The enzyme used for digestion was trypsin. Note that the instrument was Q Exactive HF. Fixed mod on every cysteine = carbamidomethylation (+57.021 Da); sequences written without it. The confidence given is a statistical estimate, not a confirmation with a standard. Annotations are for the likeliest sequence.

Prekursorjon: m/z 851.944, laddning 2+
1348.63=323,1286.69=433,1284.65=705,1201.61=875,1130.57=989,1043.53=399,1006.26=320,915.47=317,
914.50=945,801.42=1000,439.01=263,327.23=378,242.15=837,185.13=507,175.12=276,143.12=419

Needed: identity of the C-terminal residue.
That is arginine (R).

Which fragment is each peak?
{"y1": 175.12, "y8": 801.42, "y9": 914.50, "y10": 1043.53, "y11": 1130.57, "y12": 1201.61, "b2": 185.13, "b3": 242.15}

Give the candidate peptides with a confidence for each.
1. LAGIM(+15.99)ASELGENAALAR | 0.99